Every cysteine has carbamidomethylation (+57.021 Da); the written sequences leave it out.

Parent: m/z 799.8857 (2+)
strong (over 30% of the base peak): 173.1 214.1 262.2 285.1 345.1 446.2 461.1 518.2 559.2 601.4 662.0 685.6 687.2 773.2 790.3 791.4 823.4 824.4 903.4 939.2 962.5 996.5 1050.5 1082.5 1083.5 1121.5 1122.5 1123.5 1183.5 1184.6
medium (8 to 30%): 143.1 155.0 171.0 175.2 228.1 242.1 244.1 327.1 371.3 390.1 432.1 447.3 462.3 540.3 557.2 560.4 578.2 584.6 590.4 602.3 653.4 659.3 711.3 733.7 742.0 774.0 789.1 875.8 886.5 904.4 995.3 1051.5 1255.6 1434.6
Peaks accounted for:
ion	m/z
y1	175.2
y2	262.2
y4	446.2
y5	559.2
y7	823.4
y10	1082.5
y11	1183.5
b2	173.1
b4	345.1
y2-H2O	244.1
b2-H2O	155.0
b4-H2O	327.1
y10 13C	1083.5
Ranked matches:
1) ATDGATSGDTYLAISR (99%)
Calculated mass: 1597.7584 Da
Error: -1.0 ppm
Intensity explained: 22%
Bond coverage: 9 of 15
Protein: LamG-like jellyroll fold domain-containing protein (Tery_2255, Q112U0)
Residues: 117-132
Organism: Trichodesmium erythraeum
Order not fixed by the main ion series: A1-T2, D3-G4, S7-D9, T10-Y11, A13-I14

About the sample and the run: Material from Trichodesmium erythraeum IMS101 was analysed. Experimental condition: strain: IMS101. Digestion protease: trypsin. Mass spectrometer: Orbitrap Fusion. Expect fragment mass errors of up to 0.5 m/z.